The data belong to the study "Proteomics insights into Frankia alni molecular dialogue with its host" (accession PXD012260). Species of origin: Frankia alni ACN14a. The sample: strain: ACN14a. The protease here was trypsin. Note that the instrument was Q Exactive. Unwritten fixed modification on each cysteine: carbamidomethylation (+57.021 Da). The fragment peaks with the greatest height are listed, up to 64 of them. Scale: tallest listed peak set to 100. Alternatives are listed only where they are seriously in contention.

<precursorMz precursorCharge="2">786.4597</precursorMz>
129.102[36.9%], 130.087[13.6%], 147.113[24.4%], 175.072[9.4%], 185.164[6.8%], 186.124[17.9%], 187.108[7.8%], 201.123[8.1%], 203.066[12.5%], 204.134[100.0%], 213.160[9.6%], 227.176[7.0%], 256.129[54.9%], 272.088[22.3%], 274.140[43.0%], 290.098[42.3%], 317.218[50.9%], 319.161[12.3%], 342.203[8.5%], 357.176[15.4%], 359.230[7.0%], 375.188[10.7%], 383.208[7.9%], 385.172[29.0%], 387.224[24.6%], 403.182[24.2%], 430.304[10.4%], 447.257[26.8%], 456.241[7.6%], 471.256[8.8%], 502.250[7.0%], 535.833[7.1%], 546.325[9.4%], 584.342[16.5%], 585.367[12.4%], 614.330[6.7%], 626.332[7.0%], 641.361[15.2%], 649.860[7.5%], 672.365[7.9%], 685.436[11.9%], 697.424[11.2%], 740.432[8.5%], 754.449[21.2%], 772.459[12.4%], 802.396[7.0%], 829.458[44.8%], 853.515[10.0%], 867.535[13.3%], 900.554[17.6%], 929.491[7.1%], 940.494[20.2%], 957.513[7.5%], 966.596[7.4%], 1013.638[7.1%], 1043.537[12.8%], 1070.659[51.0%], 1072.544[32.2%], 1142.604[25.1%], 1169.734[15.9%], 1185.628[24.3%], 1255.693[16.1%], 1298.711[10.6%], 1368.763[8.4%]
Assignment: SDSLVGLKENVIIGK
P(correct): 90%
Intensity explained: 59% | Backbone bonds with an ion: 13 of 14 | Protein: DNA-directed RNA polymerase subunit beta' (rpoC, Q0RRS9) | Organism: Frankia alni | Precursor neutral mass: 1570.905 Da | Order not fixed by the main ion series: S1-D2
Marked peaks: y(1) +K 147.113, y(2) +G 204.134, y(3) +I 317.218, y(4) +I 430.304, y(7) +ENV 772.459, y(8) +K 900.554, y(9) +L 1013.638, y(10) +G 1070.659, y(10) 2+ 535.833, y(11) +V 1169.734, y(11) 2+ 585.367, b(2) +SD 203.066, b(3) +S 290.098, b(4) +L 403.182, b(5) +V 502.250, b(7) +GL 672.365, b(9) +KE 929.491, b(10) +N 1043.537, b(11) +V 1142.604, b(12) +I 1255.693, b(13) +I 1368.763, y(1)-H2O 129.102, y(1)-NH3 130.087, y(2)-H2O 186.124, y(2)-NH3 187.108, y(7)-H2O 754.449, b(3)-H2O 272.088, b(4)-H2O 385.172, b(9)-H2O 2+ 456.241, a(2) 175.072, a(4) 375.188, int LV-CO 185.164, int SL 201.123, int LV 213.160, int II 227.176, int KENV 471.256
Likely interfering peptide: SSVLLDQPWVKDGK, charge 2, m/z 786.43; its peaks: b(3) 274.140, y(3) 319.161, b(4) 387.224, y(4) 447.257, y(5) 546.325, y(7) 829.458, y(8) 957.513, y(9) 1072.544, y(10) 1185.628, y(11) 1298.711